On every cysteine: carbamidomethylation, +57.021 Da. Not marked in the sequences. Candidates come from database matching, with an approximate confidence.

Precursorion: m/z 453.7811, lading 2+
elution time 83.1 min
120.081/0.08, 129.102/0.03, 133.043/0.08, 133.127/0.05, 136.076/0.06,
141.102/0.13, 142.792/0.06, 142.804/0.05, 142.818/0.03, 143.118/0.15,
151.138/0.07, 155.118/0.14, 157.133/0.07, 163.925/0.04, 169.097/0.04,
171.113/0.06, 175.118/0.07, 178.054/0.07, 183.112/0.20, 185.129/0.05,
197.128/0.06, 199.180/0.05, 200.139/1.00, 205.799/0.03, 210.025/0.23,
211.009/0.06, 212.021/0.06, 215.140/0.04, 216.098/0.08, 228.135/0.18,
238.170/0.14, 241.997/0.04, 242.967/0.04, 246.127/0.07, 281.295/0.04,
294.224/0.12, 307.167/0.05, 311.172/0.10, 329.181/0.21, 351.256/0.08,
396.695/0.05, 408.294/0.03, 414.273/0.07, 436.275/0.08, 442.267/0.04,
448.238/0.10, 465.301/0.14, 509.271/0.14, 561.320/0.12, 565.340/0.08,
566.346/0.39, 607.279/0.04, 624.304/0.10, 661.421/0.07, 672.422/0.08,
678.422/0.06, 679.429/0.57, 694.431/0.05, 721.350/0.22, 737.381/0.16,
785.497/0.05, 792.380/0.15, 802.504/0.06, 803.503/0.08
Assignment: NIITNLSK(+4) (confidence 0.99)
Modified residues: a SILAC label on K8 | Calculated mass: 905.5484 Da | Precursor error: -0.8 ppm | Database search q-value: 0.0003 | Neutral mass: 905.548 Da | Order not fixed by the main ion series: N1-I2
Peak identities: 200.139 (a2), 679.429 (y6), 566.346 (y5), 329.181 (int(ITN)), 228.135 (b2), 465.301 (y4), 238.170 (y2), 311.172 (int(ITN-18)), 351.256 (y3), 151.138 (y1), 661.421 (y6-18), 414.273 (a4), 133.127 (y1-18), 442.267 (b4)

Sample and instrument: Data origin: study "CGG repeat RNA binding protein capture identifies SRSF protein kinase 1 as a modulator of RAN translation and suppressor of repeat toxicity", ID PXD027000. The sample analysed here came from Homo sapiens. Sample details: strain: HEK293T; material: cells; extract: FLAG pull-down of PP7-tagged RNA. The enzyme used for digestion was trypsin. Setup: Orbitrap Fusion, HCD.